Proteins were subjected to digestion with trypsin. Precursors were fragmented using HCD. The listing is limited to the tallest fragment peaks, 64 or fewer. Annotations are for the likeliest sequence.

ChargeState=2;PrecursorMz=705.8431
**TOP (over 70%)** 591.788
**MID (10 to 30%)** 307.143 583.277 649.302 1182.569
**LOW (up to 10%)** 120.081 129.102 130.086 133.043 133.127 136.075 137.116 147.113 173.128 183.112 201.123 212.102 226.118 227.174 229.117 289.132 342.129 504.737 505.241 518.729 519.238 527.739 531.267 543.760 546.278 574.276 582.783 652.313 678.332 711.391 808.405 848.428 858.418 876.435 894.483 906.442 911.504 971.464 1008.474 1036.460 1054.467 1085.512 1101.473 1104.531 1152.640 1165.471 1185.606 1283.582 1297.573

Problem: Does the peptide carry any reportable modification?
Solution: Yes, it carries carbamidomethylation on C10.

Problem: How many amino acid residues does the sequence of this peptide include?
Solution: It has 11 residues.

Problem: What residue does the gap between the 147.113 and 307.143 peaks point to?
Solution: With a residue mass of 160.031, cysteine (C) with carbamidomethylation matches the gap of 160.030.

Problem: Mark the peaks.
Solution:
ion	m/z
imm(F)	120.08
y1-H2O	129.10
y1-NH3	130.09
imm(C(cam))	133.04
imm(Y)	136.08
y1	147.11
a2	201.12
internal PN	212.10
b2	229.12
y2-H2O	289.13
y2	307.14
y4	505.24
internal PNYR	531.27
b9-H2O^2	543.76
y9-H2O^2	582.78
y9-NH3^2	583.28
y9^2	591.79
y10^2	649.30
y5	652.31
internal PNYRF	678.33
y6	808.41
b7	906.44
y7	971.46
y8	1085.51
b9	1104.53
y9	1182.57
y10	1297.57

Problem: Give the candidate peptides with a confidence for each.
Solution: IDPNYRFPTC(+57.02)K
Chance of being right: 0.99
Also possible: -

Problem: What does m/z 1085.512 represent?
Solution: Peak m/z 1085.512 -> y8: the last 8 residues (NYRFPTCK), charge 1+.

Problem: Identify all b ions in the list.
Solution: b2, b7 and b9.